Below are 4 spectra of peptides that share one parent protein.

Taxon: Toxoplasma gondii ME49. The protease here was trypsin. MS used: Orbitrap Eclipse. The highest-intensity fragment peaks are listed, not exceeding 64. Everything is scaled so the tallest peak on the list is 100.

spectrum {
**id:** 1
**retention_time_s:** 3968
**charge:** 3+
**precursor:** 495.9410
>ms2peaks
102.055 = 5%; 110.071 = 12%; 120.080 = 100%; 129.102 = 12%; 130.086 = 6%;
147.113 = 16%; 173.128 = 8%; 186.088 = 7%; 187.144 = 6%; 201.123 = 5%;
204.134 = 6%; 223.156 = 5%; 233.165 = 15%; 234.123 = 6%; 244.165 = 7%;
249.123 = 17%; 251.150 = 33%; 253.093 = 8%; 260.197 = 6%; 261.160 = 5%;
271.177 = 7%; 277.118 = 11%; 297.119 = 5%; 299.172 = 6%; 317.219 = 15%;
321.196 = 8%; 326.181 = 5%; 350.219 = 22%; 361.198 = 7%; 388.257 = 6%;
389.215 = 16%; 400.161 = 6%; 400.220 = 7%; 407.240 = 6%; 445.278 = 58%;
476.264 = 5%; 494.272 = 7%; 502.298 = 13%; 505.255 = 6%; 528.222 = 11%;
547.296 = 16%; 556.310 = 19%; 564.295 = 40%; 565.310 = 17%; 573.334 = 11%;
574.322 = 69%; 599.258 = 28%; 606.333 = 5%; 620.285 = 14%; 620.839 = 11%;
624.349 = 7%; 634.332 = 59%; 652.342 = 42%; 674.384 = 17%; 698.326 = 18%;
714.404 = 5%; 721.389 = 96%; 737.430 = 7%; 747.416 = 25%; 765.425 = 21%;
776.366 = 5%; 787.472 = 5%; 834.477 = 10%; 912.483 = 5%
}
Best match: LHVGSASLFEGAGLK
How sure: almost certain
Peaks accounted for:
- imm E, 102.055
- imm H, 110.071
- imm F, 120.080
- y1-H2O+, 129.102
- y1-NH3+, 130.086
- y1+, 147.113
- internal-SL-CO, 173.128
- internal-GAG, 186.088
- internal-SL, 201.123
- a2+, 223.156
- internal-LF-CO, 233.165
- internal-FE-CO, 249.123
- b2+, 251.150
- y2+, 260.197
- internal-LF, 261.160
- internal-FE, 277.118
- internal-GAGL, 299.172
- y3+, 317.219
- b3+, 350.219
- y7++, 361.198
- y4+, 388.257
- b4+, 407.240
- y5+, 445.278
- b5-H2O+, 476.264
- b5+, 494.272
- b6-H2O+, 547.296
- y6-H2O+, 556.310
- b6+, 565.310
- y6+, 574.322
- a7+, 624.349
- b7-H2O+, 634.332
- b7+, 652.342
- y7+, 721.389
- a8+, 737.430
- b8-H2O+, 747.416
- b8+, 765.425
- y8+, 834.477
Probably co-isolated: DHFQAVITAIGQGK, 3+, precursor 495.60. Ions: y2+ 204.134, b2+ 253.093, y4+ 389.215, b3+ 400.161, y5+ 502.298, b4+ 528.222, y6+ 573.334, b5+ 599.258, y7+ 674.384, b6+ 698.326, y8+ 787.472

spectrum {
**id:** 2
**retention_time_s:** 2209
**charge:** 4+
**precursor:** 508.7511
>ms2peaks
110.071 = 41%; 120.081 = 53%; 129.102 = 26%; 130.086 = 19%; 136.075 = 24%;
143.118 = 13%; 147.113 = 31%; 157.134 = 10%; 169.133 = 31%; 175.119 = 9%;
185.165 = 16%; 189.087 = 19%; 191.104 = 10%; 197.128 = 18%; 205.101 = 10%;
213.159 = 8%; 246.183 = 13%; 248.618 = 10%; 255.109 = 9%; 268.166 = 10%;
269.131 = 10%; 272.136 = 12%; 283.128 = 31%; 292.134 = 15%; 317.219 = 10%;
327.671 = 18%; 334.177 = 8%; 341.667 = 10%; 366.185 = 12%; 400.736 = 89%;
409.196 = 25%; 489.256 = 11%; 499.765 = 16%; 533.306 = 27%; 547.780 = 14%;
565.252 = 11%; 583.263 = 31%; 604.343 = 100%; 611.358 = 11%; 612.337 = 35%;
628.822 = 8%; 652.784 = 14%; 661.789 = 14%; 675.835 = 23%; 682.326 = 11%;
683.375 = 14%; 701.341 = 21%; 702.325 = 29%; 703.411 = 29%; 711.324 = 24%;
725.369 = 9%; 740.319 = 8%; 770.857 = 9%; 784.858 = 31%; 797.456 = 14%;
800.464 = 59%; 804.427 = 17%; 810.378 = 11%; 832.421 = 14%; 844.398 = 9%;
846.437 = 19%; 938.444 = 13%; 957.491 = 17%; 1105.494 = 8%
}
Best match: DRHSSVAGQHC[+57.0215]SVFFAVK
How sure: almost certain
Peaks accounted for:
- imm H, 110.071
- imm F, 120.081
- y1-H2O+, 129.102
- y1-NH3+, 130.086
- y1+, 147.113
- b3++, 205.101
- y2+, 246.183
- b4++, 248.618
- b2-NH3+, 255.109
- b2+, 272.136
- b5-H2O++, 283.128
- b5++, 292.134
- y3+, 317.219
- internal-SVF, 334.177
- b6++, 341.667
- internal-FFA, 366.185
- b3+, 409.196
- y9++, 547.780
- b5-H2O+, 565.252
- b5+, 583.263
- y5+, 611.358
- b12-H2O++, 652.784
- b12++, 661.789
- y12++, 675.835
- b6+, 682.326
- b13-H2O++, 702.325
- b13++, 711.324
- y13++, 725.369
- b14++, 784.858
- y7+, 797.456
- b8+, 810.378
- b9+, 938.444
- y8+, 957.491

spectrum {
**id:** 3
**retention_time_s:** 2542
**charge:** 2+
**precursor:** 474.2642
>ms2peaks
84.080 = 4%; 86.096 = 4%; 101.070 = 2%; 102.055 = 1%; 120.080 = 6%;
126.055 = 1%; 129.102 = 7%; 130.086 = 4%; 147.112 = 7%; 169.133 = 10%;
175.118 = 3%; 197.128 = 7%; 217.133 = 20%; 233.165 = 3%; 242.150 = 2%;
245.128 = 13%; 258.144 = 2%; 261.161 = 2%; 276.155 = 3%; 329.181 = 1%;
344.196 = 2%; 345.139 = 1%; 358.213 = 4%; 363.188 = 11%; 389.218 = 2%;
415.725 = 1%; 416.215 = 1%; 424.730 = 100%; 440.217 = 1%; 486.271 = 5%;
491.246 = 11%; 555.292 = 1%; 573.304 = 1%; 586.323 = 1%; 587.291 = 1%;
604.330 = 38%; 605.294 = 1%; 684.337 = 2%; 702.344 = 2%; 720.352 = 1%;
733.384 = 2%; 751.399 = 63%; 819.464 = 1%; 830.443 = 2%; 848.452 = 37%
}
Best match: VPFLQSEK
How sure: almost certain
Peaks accounted for:
- imm K-NH3, 84.080
- imm L/I, 86.096
- imm Q, 101.070
- imm E, 102.055
- imm F, 120.080
- y1-H2O+, 129.102
- y1-NH3+, 130.086
- y1+, 147.112
- a2+, 169.133
- b2+, 197.128
- internal-PF-CO, 217.133
- internal-FL-CO, 233.165
- internal-LQ, 242.150
- internal-PF, 245.128
- y2-H2O+, 258.144
- internal-FL, 261.161
- y2+, 276.155
- internal-LQS, 329.181
- b3+, 344.196
- internal-QSE, 345.139
- internal-PFL, 358.213
- y3+, 363.188
- internal-FLQ, 389.218
- y7-H2O++, 415.725
- y7-NH3++, 416.215
- y7++, 424.730
- internal-PFLQ, 486.271
- y4+, 491.246
- internal-PFLQS, 573.304
- y5-H2O+, 586.323
- y5+, 604.330
- internal-PFLQSE, 702.344
- y6-H2O+, 733.384
- y6+, 751.399
- y7-H2O+, 830.443
- y7+, 848.452

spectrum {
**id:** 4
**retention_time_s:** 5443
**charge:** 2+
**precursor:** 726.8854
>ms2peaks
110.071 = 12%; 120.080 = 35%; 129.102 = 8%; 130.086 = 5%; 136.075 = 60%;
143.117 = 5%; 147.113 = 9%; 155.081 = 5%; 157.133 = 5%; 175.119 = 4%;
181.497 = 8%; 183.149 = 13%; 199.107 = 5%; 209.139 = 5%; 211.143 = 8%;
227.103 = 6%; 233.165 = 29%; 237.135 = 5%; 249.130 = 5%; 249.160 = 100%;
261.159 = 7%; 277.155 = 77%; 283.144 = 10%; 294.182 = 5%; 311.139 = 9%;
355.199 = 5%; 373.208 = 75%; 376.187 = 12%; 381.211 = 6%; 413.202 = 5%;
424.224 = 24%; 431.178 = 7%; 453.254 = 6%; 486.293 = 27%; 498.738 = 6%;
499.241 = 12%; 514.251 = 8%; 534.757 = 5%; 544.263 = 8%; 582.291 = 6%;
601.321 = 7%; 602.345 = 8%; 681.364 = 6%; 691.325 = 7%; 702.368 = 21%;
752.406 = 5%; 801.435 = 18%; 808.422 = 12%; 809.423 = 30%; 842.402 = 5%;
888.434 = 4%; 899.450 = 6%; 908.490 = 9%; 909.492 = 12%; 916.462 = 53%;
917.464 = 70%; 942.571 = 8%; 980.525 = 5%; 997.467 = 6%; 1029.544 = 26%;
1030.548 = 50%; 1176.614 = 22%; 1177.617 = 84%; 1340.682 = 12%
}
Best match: LYFIDVTDLPEK
How sure: almost certain
Peaks accounted for:
- imm F, 120.080
- y1-H2O+, 129.102
- y1-NH3+, 130.086
- imm Y, 136.075
- y1+, 147.113
- internal-LP-CO, 183.149
- internal-PE-CO, 199.107
- internal-LP, 211.143
- internal-PE, 227.103
- internal-FI-CO, 233.165
- a2+, 249.160
- internal-FI, 261.159
- b2+, 277.155
- internal-YF-CO, 283.144
- internal-YF, 311.139
- y3-H2O+, 355.199
- y3+, 373.208
- internal-FID, 376.187
- b3+, 424.224
- internal-DVTD, 431.178
- y4+, 486.293
- y5+, 601.321
- y6+, 702.368
- y7+, 801.435
- y8+, 916.462
- y9+, 1029.544
- y10+, 1176.614
- b10+, 1177.617

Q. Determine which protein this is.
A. RING-type E3 ubiquitin transferase (TGME49_261450, S8GLX9).

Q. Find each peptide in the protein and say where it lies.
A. LHVGSASLFEGAGLK (458-472), DRHSSVAGQHCSVFFAVK (595-612), VPFLQSEK (637-644), LYFIDVTDLPEK (697-708).

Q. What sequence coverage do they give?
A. In residues: 53 of 1111, or 5%.